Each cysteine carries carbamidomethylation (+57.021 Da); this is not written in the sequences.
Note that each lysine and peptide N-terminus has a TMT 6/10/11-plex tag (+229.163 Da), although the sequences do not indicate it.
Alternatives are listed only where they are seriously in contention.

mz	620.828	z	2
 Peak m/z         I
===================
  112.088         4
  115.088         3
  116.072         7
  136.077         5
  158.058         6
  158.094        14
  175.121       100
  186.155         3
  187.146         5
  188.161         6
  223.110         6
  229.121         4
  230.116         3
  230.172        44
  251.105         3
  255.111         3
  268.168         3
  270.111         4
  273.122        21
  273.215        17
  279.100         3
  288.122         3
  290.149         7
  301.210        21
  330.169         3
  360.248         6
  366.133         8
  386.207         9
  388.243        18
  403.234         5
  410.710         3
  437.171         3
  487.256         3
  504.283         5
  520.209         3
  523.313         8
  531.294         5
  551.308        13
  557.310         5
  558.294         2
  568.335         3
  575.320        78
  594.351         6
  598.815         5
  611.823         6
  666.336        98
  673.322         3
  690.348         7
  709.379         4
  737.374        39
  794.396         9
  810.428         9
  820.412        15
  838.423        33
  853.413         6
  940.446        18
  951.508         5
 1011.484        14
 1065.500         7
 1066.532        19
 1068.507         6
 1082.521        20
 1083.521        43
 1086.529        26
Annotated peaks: 175.121 is y1 | 290.149 is y2 | 403.234 is y3 | 504.283 is y4 | 575.320 is y5 | 690.348 is y6 | 853.413 is y7 | 940.446 is y8 | 301.210 is b1 | 388.243 is b2 | 551.308 is b3 | 666.336 is b4 | 737.374 is b5 | 838.423 is b6 | 951.508 is b7 | 1066.532 is b8 | 158.094 is y1-NH3 | 273.122 is y2-NH3 | 386.207 is y3-NH3 | 487.256 is y4-NH3 | 557.310 is y5-H2O | 558.294 is y5-NH3 | 673.322 is y6-NH3 | 820.412 is b6-H2O | 273.215 is a1 | 360.248 is a2 | 523.313 is a3 | 709.379 is a5 | 810.428 is a6 | 611.823 is p-H2O++ | 223.110 is internal SY-CO | 229.121 is internal LD | 251.105 is internal SY | 270.111 is internal DAT-H2O | 279.100 is internal YD | 288.122 is internal DAT | 330.169 is internal TLD | 366.133 is internal SYD | 437.171 is internal SYDA | 112.088 is imm(R-NH3) | 136.077 is imm(Y) | 230.172 is tag ion
Likeliest peptide: ASYDATLDR
Posterior probability: 99%
Modified residues: only the fixed ones; Molecular formula: C50[13C]4H86N13[15N]O19; Explained intensity: 79%; Bonds covered: 8 of 8; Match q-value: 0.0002; Protein's organism: Desulfitobacterium hafniense; Order not shown by the fragments: none

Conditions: This one is from Desulfitobacterium hafniense DCB-2. Sample details: strain: DCB-2; material: cells; extract: OFF-Gel peptide fraction; fraction: 01. Proteolysis: trypsin. Spectra from Orbitrap Fusion Lumos, fragmentation method HCD.